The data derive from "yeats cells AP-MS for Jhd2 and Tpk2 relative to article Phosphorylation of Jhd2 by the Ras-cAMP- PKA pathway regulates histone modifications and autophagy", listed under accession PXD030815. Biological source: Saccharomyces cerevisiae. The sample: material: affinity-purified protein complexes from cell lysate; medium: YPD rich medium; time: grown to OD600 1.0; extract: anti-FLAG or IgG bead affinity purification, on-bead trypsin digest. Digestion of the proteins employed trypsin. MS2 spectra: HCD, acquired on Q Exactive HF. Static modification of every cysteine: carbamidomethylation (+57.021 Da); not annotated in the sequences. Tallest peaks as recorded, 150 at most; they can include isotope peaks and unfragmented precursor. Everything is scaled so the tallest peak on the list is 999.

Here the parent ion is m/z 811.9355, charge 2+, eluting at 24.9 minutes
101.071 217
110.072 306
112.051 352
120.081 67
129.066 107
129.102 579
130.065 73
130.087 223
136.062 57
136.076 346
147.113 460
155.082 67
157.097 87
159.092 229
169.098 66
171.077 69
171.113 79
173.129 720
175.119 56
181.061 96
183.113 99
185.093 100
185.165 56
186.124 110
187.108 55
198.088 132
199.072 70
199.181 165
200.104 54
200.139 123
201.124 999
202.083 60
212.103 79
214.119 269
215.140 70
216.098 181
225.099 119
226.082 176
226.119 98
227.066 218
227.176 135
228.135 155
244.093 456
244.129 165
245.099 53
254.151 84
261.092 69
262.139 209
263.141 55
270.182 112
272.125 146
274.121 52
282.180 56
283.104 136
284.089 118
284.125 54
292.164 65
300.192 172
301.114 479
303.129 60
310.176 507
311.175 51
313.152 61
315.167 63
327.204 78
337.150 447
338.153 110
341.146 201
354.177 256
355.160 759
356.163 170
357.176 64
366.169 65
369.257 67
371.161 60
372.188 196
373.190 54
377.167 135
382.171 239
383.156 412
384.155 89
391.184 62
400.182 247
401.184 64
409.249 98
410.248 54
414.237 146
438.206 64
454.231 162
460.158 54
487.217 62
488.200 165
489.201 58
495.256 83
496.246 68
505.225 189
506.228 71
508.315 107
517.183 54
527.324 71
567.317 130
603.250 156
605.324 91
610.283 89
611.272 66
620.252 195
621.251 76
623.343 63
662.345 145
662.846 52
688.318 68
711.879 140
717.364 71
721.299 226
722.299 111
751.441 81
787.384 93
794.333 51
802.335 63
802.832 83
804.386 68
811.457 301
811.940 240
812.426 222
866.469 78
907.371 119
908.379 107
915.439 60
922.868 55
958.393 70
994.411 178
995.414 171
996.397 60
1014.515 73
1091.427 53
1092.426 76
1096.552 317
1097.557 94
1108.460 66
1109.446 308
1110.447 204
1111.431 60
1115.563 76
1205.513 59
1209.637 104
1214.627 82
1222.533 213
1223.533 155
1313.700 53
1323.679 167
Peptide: SLVNLTEDKDVVYK [almost certain]
Formula: C72H119N17O25
Calculated mass: 1621.8563 Da
Error: +0.1 ppm
Intensity explained: 31%
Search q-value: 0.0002
From protein: Clathrin heavy chain (CHC1, P22137)
Position in protein: 723-736
Protein's organism: Saccharomyces cerevisiae
Observed mass: 1621.856 Da
Order taken from the database: S1-L2, T6-E7
Peak identities:
m/z 129.102: y(1)-H2O
m/z 130.087: y(1)-NH3
m/z 136.076: immonium Y
m/z 147.113: y(1)
m/z 173.129: a(2)
m/z 183.113: b(2)-H2O
m/z 201.124: b(2)
m/z 282.180: b(3)-H2O
m/z 292.164: y(2)-H2O
m/z 300.192: b(3)
m/z 310.176: y(2)
m/z 327.204: int. LVN
m/z 409.249: y(3)
m/z 410.248: y(3) M+1
m/z 414.237: b(4)
m/z 488.200: int. EDKD
m/z 489.201: int. EDKD M+1
m/z 508.315: y(4)
m/z 527.324: b(5)
m/z 605.324: y(10)^2+
m/z 623.343: y(5)
m/z 662.345: y(11)^2+
m/z 662.846: y(11)^2+ M+1
m/z 711.879: y(12)^2+
m/z 751.441: y(6)
m/z 811.940: precursor^2+
m/z 866.469: y(7)
m/z 1096.552: y(9)
m/z 1097.557: y(9) M+1
m/z 1115.563: b(10)
m/z 1209.637: y(10)
m/z 1214.627: b(11)
m/z 1313.700: b(12)
m/z 1323.679: y(11)